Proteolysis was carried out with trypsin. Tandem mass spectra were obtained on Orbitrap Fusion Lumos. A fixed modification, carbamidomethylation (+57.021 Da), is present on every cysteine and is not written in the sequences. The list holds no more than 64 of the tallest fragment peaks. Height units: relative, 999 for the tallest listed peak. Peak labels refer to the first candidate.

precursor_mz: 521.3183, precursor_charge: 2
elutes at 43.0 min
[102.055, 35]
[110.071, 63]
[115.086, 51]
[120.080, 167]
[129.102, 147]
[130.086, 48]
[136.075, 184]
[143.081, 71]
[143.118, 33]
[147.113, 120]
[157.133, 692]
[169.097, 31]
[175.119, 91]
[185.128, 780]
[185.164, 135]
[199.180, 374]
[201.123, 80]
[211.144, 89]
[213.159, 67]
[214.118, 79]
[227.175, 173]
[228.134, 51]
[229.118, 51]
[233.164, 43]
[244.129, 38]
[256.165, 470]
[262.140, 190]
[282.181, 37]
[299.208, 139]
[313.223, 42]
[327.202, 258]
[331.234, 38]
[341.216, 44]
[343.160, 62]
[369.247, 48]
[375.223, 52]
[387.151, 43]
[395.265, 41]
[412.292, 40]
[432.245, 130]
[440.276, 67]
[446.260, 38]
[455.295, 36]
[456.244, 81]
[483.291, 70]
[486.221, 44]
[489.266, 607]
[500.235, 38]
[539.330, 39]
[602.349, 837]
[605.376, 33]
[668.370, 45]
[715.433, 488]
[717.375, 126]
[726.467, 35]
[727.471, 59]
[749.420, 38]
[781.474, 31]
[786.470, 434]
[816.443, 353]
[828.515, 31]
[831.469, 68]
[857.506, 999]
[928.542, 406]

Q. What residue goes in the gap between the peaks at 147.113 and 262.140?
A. Gap 115.027: aspartate (D), residue mass 115.027.

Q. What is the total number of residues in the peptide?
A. Length: 11 residues.

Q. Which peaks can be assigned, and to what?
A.
| m/z | ion |
|---|---|
| 857.506 | y9 |
| 602.349 | y6 |
| 185.128 | b2 |
| 157.133 | a2 |
| 489.266 | y5 |
| 715.433 | y7 |
| 256.165 | b3 |
| 786.470 | y8 |
| 928.542 | y10 |
| 199.180 | int. IL-CO |
| 327.202 | b4 |
| 262.140 | y2 |
| 227.175 | int. IL |
| 129.102 | y1-H2O |
| 299.208 | a4 |
| 432.245 | y4 |
| 147.113 | y1 |
| 201.123 | int. ID-CO |
| 214.118 | int. AAA |
| 143.081 | int. AA |
| 343.160 | int. GGID |
| 375.223 | y3 |
| 229.118 | int. ID |
| 115.086 | int. AA-CO |
| 228.134 | int. LGG |
| 369.247 | int. AAIL |
| 130.086 | y1-NH3 |
| 341.216 | int. ILGG |
| 244.129 | y2-H2O |

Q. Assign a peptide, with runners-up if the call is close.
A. LAAAILGGIDK - 99%

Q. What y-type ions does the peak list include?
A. y1, y2, y3, y4, y5, y6, y7, y8, y9 and y10.